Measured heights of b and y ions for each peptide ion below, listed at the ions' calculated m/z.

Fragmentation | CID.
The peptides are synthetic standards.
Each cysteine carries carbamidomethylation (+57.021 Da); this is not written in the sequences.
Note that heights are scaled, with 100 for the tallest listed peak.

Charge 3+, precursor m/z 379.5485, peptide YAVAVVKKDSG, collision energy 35
163.071  7 [y2]; 203.600  1 [y4^2+]; 235.108  11 [b2]; 267.648  1 [y5^2+]; 278.098  1 [y3]
317.182  1 [y6^2+]; 334.176  1 [b3]; 366.716  1 [y7^2+]; 402.235  8 [y8^2+]; 405.213  1 [b4]
406.193  1 [y4]; 430.274  1 [b8^2+]; 451.769  100 [y9^2+]; 487.287  48 [y10^2+]; 487.787  25 [b9^2+]
504.282  1 [b5]; 534.288  1 [y5]; 603.350  1 [b6]; 633.357  1 [y6]; 731.445  1 [b7]
732.425  1 [y7]; 803.462  1 [y8]

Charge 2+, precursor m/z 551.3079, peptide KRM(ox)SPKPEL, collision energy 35
285.203  1 [b2]; 308.665  1 [b5^2+]; 358.197  32 [y3]; 372.713  1 [b6^2+]; 409.210  1 [y7^2+]
421.239  5 [b7^2+]; 432.239  2 [b3]; 485.761  24 [b8^2+]; 487.260  4 [y8^2+]; 519.271  100 [b4]
583.345  1 [y5]; 616.324  1 [b5]; 670.377  1 [y6]; 744.419  30 [b6]; 817.412  1 [y7]
973.514  1 [y8]

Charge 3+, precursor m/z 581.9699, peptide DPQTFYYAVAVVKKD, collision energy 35
213.087  4 [b2]; 245.155  6 [y4^2+]; 262.140  4 [y2]; 294.689  1 [y5^2+]; 330.208  4 [y6^2+]
341.146  4 [b3]; 379.742  4 [y7^2+]; 390.235  5 [y3]; 415.261  6 [y8^2+]; 442.193  8 [b4]
489.303  13 [y4]; 496.792  15 [y9^2+]; 588.372  6 [y5]; 589.262  4 [b5]; 651.858  60 [y11^2+]
659.409  17 [y6]; 702.382  100 [y12^2+]; 741.885  53 [b13^2+]; 752.325  4 [b6]; 758.477  31 [y7]
766.411  30 [y13^2+]; 805.932  30 [b14^2+]; 829.514  6 [y8]; 915.388  5 [b7]; 986.425  9 [b8]
992.578  2 [y9]; 1085.494  1 [b9]; 1155.641  1 [y10]; 1156.531  2 [b10]; 1255.599  1 [b11]
1302.709  1 [y11]; 1354.668  1 [b12]; 1482.763  1 [b13]

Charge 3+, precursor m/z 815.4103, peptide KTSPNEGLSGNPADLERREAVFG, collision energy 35
230.150  1 [b2]; 264.642  1 [b5^2+]; 317.182  2 [b3]; 322.176  1 [y3]; 329.164  1 [b6^2+]
393.213  1 [y4]; 414.217  1 [b8^2+]; 414.235  1 [b4]; 417.733  14 [y7^2+]; 482.254  1 [y8^2+]
486.243  1 [b10^2+]; 522.256  1 [y5]; 528.278  2 [b5]; 538.796  29 [y9^2+]; 543.265  1 [b11^2+]
596.309  3 [y10^2+]; 627.310  2 [b13^2+]; 657.320  4 [b6]; 678.357  3 [y6]; 680.354  9 [y12^2+]
684.823  7 [b14^2+]; 714.342  3 [b7]; 737.376  3 [y13^2+]; 741.365  7 [b15^2+]; 765.887  16 [y14^2+]
805.886  16 [b16^2+]; 809.403  3 [y15^2+]; 827.426  2 [b8]; 834.458  6 [y7]; 865.945  10 [y16^2+]
883.937  1 [b17^2+]; 894.455  70 [y17^2+]; 914.458  2 [b9]; 958.977  21 [y18^2+]; 963.501  1 [y8]
971.479  1 [b10]; 1015.998  18 [y19^2+]; 1026.509  2 [b19^2+]; 1064.525  100 [y20^2+]; 1076.585  14 [y9]
1085.522  4 [b11]; 1108.041  86 [y21^2+]; 1111.562  2 [b21^2+]; 1158.564  81 [y22^2+]; 1182.575  1 [b12]
1191.612  1 [y10]; 1253.612  1 [b13]; 1262.649  1 [y11]; 1359.702  1 [y12]; 1368.639  6 [b14]
1473.745  1 [y13]; 1481.723  1 [b15]; 1530.766  1 [y14]; 1610.766  2 [b16]; 1787.903  1 [y17]

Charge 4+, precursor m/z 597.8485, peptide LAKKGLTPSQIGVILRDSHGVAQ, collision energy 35
185.128  2 [b2]; 218.114  13 [y2]; 221.163  1 [b4^2+]; 256.135  1 [y5^2+]; 299.524  1 [b9^3+]
306.216  1 [b6^2+]; 313.223  3 [b3]; 317.182  1 [y3]; 328.174  1 [y9^3+]; 356.739  6 [b7^2+]
357.164  6 [y7^2+]; 365.868  1 [y10^3+]; 374.203  5 [y4]; 379.905  1 [b11^3+]; 405.266  3 [b8^2+]
417.898  1 [y12^3+]; 431.934  1 [b13^3+]; 435.215  1 [y8^2+]; 441.318  3 [b4]; 448.782  9 [b9^2+]
455.593  4 [y13^3+]; 469.629  2 [b14^3+]; 491.757  2 [y9^2+]; 498.279  5 [y14^3+]; 498.340  5 [b5]
507.324  2 [b15^3+]; 511.262  8 [y5]; 512.811  20 [b10^2+]; 527.290  3 [y15^3+]; 559.641  73 [y16^3+]
569.353  26 [b11^2+]; 597.700  1 [b17^3+]; 597.833  1 [y11^2+]; 597.864  1 [b12^2+]; 611.424  9 [b6]
626.344  63 [y12^2+]; 626.711  63 [b18^3+]; 631.018  1 [y18^3+]; 647.398  3 [b13^2+]; 650.025  1 [y19^3+]
672.397  13 [b19^3+]; 682.886  50 [y13^2+]; 691.404  47 [b20^3+]; 703.940  5 [b14^2+]; 712.472  35 [b7]
713.321  15 [y7]; 724.427  81 [b21^3+]; 735.422  23 [y21^3+]; 746.915  24 [y14^2+]; 748.106  100 [b22^3+]
759.101  15 [y22^3+]; 760.482  3 [b15^2+]; 790.431  12 [y15^2+]; 809.524  1 [b8]; 838.533  1 [b16^2+]
838.958  47 [y16^2+]; 869.422  1 [y8]; 889.481  1 [y17^2+]; 896.046  8 [b17^2+]; 896.556  8 [b9]
974.534  2 [y19^2+]; 982.506  1 [y9]; 1008.092  2 [b19^2+]; 1024.615  2 [b10]; 1036.602  1 [b20^2+]
1038.582  1 [y20^2+]; 1086.137  1 [b21^2+]; 1095.591  1 [y10]; 1102.629  1 [y21^2+]; 1137.699  1 [b11]
1138.148  1 [y22^2+]; 1194.659  1 [y11]; 1194.720  1 [b12]; 1251.680  1 [y12]; 1519.957  1 [b15]

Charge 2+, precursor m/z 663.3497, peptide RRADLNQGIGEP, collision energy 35
245.113  1 [y2]; 302.135  1 [y3]; 313.210  8 [b2]; 363.704  1 [b6^2+]; 384.247  2 [b3]
415.219  1 [y4]; 427.733  5 [b7^2+]; 456.244  7 [b8^2+]; 472.240  1 [y5]; 499.274  24 [b4]
512.786  10 [b9^2+]; 541.297  6 [b10^2+]; 585.299  4 [y11^2+]; 600.299  1 [y6]; 605.818  100 [b11^2+]
612.358  3 [b5]; 726.401  2 [b6]; 827.426  2 [y8]; 854.459  1 [b7]; 911.481  2 [b8]
942.453  1 [y9]; 1013.490  1 [y10]; 1024.565  1 [b9]; 1081.586  1 [b10]; 1169.591  1 [y11]

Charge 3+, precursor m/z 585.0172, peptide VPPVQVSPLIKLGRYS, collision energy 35
197.128  73 [b2]; 269.113  1 [y2]; 294.181  11 [b3]; 298.164  4 [y5^2+]; 362.211  15 [y6^2+]
393.250  18 [b4]; 418.753  5 [y7^2+]; 425.214  2 [y3]; 475.295  2 [y8^2+]; 482.236  40 [y4]
521.308  26 [b5]; 523.821  29 [y9^2+]; 567.338  47 [y10^2+]; 595.320  49 [y5]; 616.872  78 [y11^2+]
620.377  15 [b6]; 636.408  15 [b12^2+]; 680.901  100 [y12^2+]; 707.409  7 [b7]; 723.415  23 [y6]
730.435  73 [y13^2+]; 742.969  2 [b14^2+]; 804.461  1 [b8]; 824.501  4 [b15^2+]; 827.488  66 [y15^2+]
836.499  7 [y7]; 917.545  13 [b9]; 949.583  2 [y8]; 1030.630  14 [b10]; 1046.636  15 [y9]
1133.668  11 [y10]; 1158.724  1 [b11]; 1232.736  3 [y11]; 1360.795  1 [y12]; 1459.863  1 [y13]

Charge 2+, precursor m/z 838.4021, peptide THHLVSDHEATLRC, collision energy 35
239.114  1 [b2]; 335.150  1 [y2]; 376.173  10 [b3]; 448.234  2 [y3]; 489.257  9 [b4]
549.281  3 [y4]; 588.325  12 [b5]; 620.318  7 [y5]; 675.357  3 [b6]; 719.349  100 [y12^2+]
749.361  28 [y6]; 749.381  28 [b13^2+]; 787.878  8 [y13^2+]; 790.384  15 [b7]; 886.420  31 [y7]
927.443  2 [b8]; 1001.447  8 [y8]; 1056.486  5 [b9]; 1088.479  37 [y9]; 1127.523  3 [b10]
1187.547  26 [y10]; 1300.631  16 [y11]; 1341.655  1 [b12]; 1437.690  9 [y12]

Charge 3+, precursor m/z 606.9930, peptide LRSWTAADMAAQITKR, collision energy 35
175.119  5 [y1]; 202.634  1 [y3^2+]; 259.176  1 [y4^2+]; 270.192  3 [b2]; 272.156  2 [b4^2+]
303.214  6 [y2]; 323.206  4 [y5^2+]; 358.724  22 [y6^2+]; 393.716  2 [b7^2+]; 394.243  16 [y7^2+]
404.262  31 [y3]; 451.230  18 [b8^2+]; 459.763  40 [y8^2+]; 516.750  10 [b9^2+]; 517.277  66 [y9^2+]
517.346  66 [y4]; 543.304  19 [b4]; 552.269  19 [b10^2+]; 552.795  19 [y10^2+]; 587.787  7 [b11^2+]
588.314  10 [y11^2+]; 638.838  4 [y12^2+]; 644.352  11 [b5]; 645.404  60 [y5]; 651.817  2 [b12^2+]
708.359  4 [b13^2+]; 715.389  21 [b6]; 716.441  100 [y6]; 731.877  5 [y13^2+]; 758.882  5 [b14^2+]
775.393  20 [y14^2+]; 786.426  19 [b7]; 787.478  61 [y7]; 822.930  2 [b15^2+]; 853.444  1 [y15^2+]
901.453  78 [b8]; 918.519  11 [y8]; 1032.493  18 [b9]; 1033.546  16 [y9]; 1103.530  13 [b10]
1104.583  10 [y10]; 1174.567  7 [b11]; 1175.620  4 [y11]; 1276.668  1 [y12]; 1302.626  4 [b12]
1415.710  1 [b13]; 1462.747  1 [y13]; 1516.758  1 [b14]

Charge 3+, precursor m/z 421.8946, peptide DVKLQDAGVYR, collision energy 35
175.119  4 [y1]; 215.103  18 [b2]; 219.129  3 [y3^2+]; 247.640  9 [y4^2+]; 283.158  12 [y5^2+]
292.674  6 [b5^2+]; 338.182  52 [y2]; 340.672  5 [y6^2+]; 343.198  1 [b3]; 350.187  16 [b6^2+]
385.706  74 [b7^2+]; 414.217  8 [b8^2+]; 437.251  13 [y3]; 456.282  3 [b4]; 461.243  2 [y8^2+]
463.751  15 [b9^2+]; 494.272  100 [y4]; 525.291  74 [y9^2+]; 565.309  6 [y5]; 584.340  4 [b5]
680.336  6 [y6]; 699.367  20 [b6]; 770.404  3 [b7]; 827.426  5 [b8]; 926.494  1 [b9]

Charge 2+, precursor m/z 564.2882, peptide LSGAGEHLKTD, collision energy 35
201.123  9 [b2]; 235.092  38 [y2]; 258.145  3 [b3]; 326.656  1 [b7^2+]; 329.182  9 [b4]
363.187  37 [y3]; 371.690  2 [y6^2+]; 386.203  3 [b5]; 400.201  4 [y7^2+]; 435.719  8 [y8^2+]
447.246  30 [b9^2+]; 464.230  87 [y9^2+]; 476.271  23 [y4]; 497.769  100 [b10^2+]; 507.746  78 [y10^2+]
515.246  13 [b6]; 613.330  25 [y5]; 652.305  22 [b7]; 742.373  6 [y6]; 765.389  51 [b8]
799.394  33 [y7]; 870.432  6 [y8]; 893.484  73 [b9]; 927.453  34 [y9]; 994.532  1 [b10]
1014.485  7 [y10]